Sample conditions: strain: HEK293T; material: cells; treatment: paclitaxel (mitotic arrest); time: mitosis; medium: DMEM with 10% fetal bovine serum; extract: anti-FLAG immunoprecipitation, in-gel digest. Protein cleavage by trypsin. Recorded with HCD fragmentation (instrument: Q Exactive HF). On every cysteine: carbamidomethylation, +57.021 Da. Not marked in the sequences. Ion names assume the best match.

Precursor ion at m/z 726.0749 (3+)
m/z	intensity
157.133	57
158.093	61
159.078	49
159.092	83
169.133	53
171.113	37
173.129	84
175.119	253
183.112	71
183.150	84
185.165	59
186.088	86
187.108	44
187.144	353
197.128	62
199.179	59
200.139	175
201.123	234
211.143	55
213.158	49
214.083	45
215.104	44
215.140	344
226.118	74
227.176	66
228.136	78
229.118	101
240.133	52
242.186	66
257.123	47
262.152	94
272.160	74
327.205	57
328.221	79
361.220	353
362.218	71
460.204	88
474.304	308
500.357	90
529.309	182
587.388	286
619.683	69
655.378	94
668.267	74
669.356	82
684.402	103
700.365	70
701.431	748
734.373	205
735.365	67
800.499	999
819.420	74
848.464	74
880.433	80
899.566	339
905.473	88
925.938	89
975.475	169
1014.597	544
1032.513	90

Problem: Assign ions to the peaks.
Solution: 175.12 = y1 | 262.15 = y2 | 361.22 = y3 | 474.30 = y4 | 587.39 = y5 | 701.43 = y6 | 800.50 = y7 | 899.57 = y8 | 1014.60 = y9 | 215.14 = b2 | 328.22 = b3 | 655.38 = b7 | 905.47 = b9 | 158.09 = y1-17 | 684.40 = y6-17 | 197.13 = b2-18 | 187.14 = a2 | 173.13 = internal-SL-28 | 183.11 = internal-SL-18 | 185.17 = internal-LV-28 | 186.09 = internal-AN | 187.11 = internal-VS | 199.18 = internal-LL-28 | 200.14 = internal-NL-28 | 201.12 = internal-SL | 213.16 = internal-LV | 215.10 = internal-DV | 227.18 = internal-LL | 228.14 = internal-NL | 229.12 = internal-LD | 257.12 = internal-ANA | 327.21 = internal-VNL

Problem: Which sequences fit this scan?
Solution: TLLANAAYSGSLDVVNLLVSR
Est. probability: 0.99
Alternative assignments: none found

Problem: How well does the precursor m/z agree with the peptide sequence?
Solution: Calculation gives m/z 726.0706, hence an error of +5.9 ppm.

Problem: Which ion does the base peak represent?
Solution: The ion y7 gives the peak at m/z 800.499; it corresponds to the last 7 residues (VNLLVSR), charge 1+.

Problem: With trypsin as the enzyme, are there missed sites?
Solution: None.